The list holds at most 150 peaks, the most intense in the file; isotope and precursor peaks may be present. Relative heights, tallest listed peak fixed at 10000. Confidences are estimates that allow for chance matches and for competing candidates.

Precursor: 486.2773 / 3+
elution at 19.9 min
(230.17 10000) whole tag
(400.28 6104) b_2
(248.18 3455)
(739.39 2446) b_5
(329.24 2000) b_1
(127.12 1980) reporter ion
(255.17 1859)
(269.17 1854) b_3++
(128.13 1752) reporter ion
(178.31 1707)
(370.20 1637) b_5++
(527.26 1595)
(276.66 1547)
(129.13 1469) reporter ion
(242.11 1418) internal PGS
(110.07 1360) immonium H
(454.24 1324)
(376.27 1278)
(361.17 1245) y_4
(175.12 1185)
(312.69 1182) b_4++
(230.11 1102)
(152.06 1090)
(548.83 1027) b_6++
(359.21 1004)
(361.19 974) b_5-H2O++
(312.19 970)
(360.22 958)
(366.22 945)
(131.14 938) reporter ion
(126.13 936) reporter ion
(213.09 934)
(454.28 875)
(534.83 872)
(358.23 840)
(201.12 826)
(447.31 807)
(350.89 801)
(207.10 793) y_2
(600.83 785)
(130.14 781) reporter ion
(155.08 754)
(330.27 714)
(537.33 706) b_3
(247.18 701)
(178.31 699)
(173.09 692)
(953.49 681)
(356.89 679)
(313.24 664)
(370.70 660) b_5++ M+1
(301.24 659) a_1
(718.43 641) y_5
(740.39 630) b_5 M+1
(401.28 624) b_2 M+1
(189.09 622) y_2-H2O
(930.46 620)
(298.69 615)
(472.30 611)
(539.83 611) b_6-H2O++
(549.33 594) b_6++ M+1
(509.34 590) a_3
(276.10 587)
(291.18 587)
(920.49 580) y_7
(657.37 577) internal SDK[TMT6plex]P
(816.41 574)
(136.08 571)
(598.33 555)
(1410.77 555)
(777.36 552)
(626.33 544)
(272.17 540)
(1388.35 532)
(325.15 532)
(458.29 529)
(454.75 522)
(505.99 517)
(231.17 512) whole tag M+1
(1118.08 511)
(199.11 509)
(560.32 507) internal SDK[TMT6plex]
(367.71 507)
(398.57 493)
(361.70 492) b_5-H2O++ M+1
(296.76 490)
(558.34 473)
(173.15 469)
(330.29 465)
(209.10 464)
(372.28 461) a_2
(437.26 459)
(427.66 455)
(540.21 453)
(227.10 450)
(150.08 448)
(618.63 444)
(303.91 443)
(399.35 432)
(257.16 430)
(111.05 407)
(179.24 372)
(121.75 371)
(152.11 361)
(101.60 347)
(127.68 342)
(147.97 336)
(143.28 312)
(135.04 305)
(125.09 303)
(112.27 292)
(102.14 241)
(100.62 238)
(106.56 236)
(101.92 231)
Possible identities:
- [TMT6plex]-VAHSDK[TMT6plex]PGST (99%)
Modified residues: a TMT 6/10/11-plex tag on the N-terminus and a TMT 6/10/11-plex tag on K6
Monoisotopic mass: 1455.8087 Da
Backbone bonds with an ion: 7 of 9
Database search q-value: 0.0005
Measured neutral mass: 1455.810 Da
Termini: one end was not made by the enzyme
Residues whose order the peaks leave open: P7-G8, S9-T10

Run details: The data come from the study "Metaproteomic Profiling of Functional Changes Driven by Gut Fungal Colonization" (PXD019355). Organism of origin: Mus musculus. Recorded for this sample: material: jejunal tissue. The enzyme used for digestion was trypsin. The instrument was Orbitrap Fusion Lumos, and the fragmentation method was HCD.